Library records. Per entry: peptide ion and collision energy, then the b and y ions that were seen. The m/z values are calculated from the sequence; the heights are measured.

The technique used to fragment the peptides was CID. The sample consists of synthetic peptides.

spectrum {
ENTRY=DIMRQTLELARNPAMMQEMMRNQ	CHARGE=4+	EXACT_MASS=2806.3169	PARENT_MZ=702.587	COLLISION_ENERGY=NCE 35
#ProductMz	Abundance	ion
209.114	0.2	y3++
229.118	2.0	b2+
261.119	6.0	y2+
274.634	0.2	y4++
322.663	0.4	b5++
340.154	2.5	y5++
360.159	1.7	b3+
373.187	1.0	b6++
404.676	0.9	y6++
417.220	15.3	y3+
429.729	2.0	b7++
443.243	1.7	b11+++
468.705	1.8	y7++
481.258	2.5	b12+++
494.250	1.7	b8++
513.608	3.9	b13+++
516.260	3.1	b4+
534.225	5.3	y8++
537.287	7.2	b14+++
546.244	1.2	y13+++
548.261	19.9	y4+
580.968	5.3	b15+++
586.311	3.2	b10++
599.745	2.7	y9++
607.618	2.5	y15+++
624.648	7.3	b16+++
635.264	7.7	y10++
644.318	9.9	b5+
650.632	6.0	y16+++
664.361	14.2	b11++
667.334	20.8	b17+++
679.301	30.3	y5+
688.327	17.3	y17+++
710.348	36.4	b18+++
721.383	20.7	b12++
740.812	2.3	y12++
745.366	3.3	b6+
764.695	3.3	y19+++
769.909	2.4	b13++
805.428	54.1	b14++
808.344	21.5	y6+
816.729	5.4	y20+++
818.862	4.0	y13++
854.381	3.0	y14++
858.450	4.1	b7+
860.409	5.1	y21+++
870.948	100.0	b15++
936.403	38.3	y7+
936.468	38.3	b16++
975.444	2.1	y16++
987.493	2.0	b8+
1000.497	12.6	b17++
1065.019	19.7	b18++
1067.443	4.5	y8+
1082.510	0.4	y18++
1100.577	0.2	b9+
1130.539	7.2	b19++
1146.539	1.5	y19++
1171.614	0.4	b10+
1198.484	0.8	y9+
1224.590	0.2	y20++
1269.521	0.2	y10+
1327.715	0.1	b11+
1331.131	0.1	b22++
1346.652	0.1	y22++
1740.888	0.1	b15+
}

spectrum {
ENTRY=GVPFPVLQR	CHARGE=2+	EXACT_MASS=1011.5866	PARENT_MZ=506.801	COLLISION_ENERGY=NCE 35
#ProductMz	Abundance	ion
157.097	0.5	b2+
175.119	0.8	y1+
254.150	0.1	b3+
258.169	0.1	y4++
303.178	0.3	y2+
306.695	0.2	y5++
380.229	0.1	y6++
401.218	3.9	b4+
416.262	0.1	y3+
428.756	100.0	y7++
478.290	0.8	y8++
498.271	7.3	b5+
515.330	1.2	y4+
597.340	0.3	b6+
612.383	4.9	y5+
710.424	0.2	b7+
759.451	0.5	y6+
838.482	0.4	b8+
856.504	3.3	y7+
}

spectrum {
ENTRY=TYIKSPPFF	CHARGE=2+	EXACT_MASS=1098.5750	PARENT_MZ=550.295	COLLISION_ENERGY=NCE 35
#ProductMz	Abundance	ion
166.086	6.6	y1+
265.118	38.2	b2+
313.155	2.0	y2+
345.695	0.4	b6++
378.202	11.4	b3+
394.221	5.7	b7++
410.207	2.8	y3+
418.239	1.2	y7++
467.755	18.4	b8++
499.771	2.1	y8++
506.297	11.4	b4+
507.260	11.5	y4+
593.329	8.8	b5+
594.292	15.0	y5+
690.382	2.9	b6+
722.387	26.2	y6+
787.435	1.8	b7+
835.471	100.0	y7+
934.503	26.2	b8+
998.535	0.6	y8+
}

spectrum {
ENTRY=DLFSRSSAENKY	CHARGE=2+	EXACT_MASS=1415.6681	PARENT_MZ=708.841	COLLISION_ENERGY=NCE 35
#ProductMz	Abundance	ion
229.118	4.0	b2+
310.176	7.9	y2+
356.169	0.4	y6++
376.187	3.6	b3+
397.196	0.1	b7++
424.219	18.0	y3+
463.219	1.5	b4+
477.736	1.6	y8++
497.235	1.1	b9++
521.252	3.0	y9++
553.262	3.6	y4+
554.257	3.0	b10++
594.786	18.1	y10++
618.304	12.7	b11++
619.320	18.5	b5+
624.299	4.9	y5+
651.328	65.9	y11++
711.331	0.2	y6+
793.384	19.8	b7+
798.363	5.3	y7+
864.421	42.0	b8+
954.464	3.1	y8+
993.464	100.0	b9+
1041.496	7.5	y9+
1107.506	68.4	b10+
1188.564	4.4	y10+
1235.601	7.6	b11+
}